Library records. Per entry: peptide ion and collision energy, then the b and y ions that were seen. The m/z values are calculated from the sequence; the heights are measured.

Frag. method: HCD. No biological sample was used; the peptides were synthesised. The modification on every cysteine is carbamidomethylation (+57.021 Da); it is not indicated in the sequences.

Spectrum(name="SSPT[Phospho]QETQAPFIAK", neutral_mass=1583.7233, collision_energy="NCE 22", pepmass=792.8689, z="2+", peaks=[(147.113,5,"y1"),(218.150,12,"y2"),(331.234,4,"y3"),(575.355,25,"y5"),(581.197,3,"b5"),(646.392,15,"y6"),(705.837,100,"y12^2+"),(710.239,6,"b6"),(749.353,7,"y13^2+"),(774.451,5,"y7"),(875.499,17,"y8"),(939.346,4,"b8"),(1004.541,13,"y9"),(1010.383,7,"b9"),(1132.600,3,"y10"),(1367.588,4,"b12")])

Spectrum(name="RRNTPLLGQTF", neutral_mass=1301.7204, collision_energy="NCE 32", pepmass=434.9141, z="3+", peaks=[(166.086,57,"y1"),(264.654,3,"b4^2+"),(267.134,16,"y2"),(369.722,37,"b6^2+"),(426.264,37,"b7^2+"),(454.775,75,"b8^2+"),(518.804,100,"b9^2+"),(528.300,1,"b4"),(569.328,15,"b10^2+"),(738.437,2,"b6"),(908.542,4,"b8")])

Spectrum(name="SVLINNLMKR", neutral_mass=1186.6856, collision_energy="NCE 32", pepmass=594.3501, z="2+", peaks=[(175.119,28,"y1"),(187.108,63,"b2"),(300.192,55,"b3"),(303.214,6,"y2"),(388.216,13,"y6^2+"),(413.276,3,"b4"),(434.254,10,"y3"),(444.758,25,"y7^2+"),(501.300,78,"y8^2+"),(547.338,9,"y4"),(550.834,8,"y9^2+"),(661.381,21,"y5"),(775.424,100,"y6"),(888.508,63,"y7"),(1001.592,52,"y8")])

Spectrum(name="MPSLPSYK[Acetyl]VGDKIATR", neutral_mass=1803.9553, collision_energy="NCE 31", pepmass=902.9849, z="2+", peaks=[(175.119,3,"y1"),(229.101,15,"b2"),(316.133,26,"b3"),(347.204,2,"y3"),(429.217,15,"b4"),(460.288,3,"y4"),(588.383,23,"y5"),(596.838,6,"y10^2+"),(688.880,53,"y12^2+"),(745.422,10,"y13^2+"),(760.431,19,"y7"),(837.465,14,"y15^2+"),(859.500,18,"y8"),(1029.605,14,"y9"),(1192.668,8,"y10"),(1279.700,15,"y11"),(1376.753,100,"y12"),(1576.869,7,"y14")])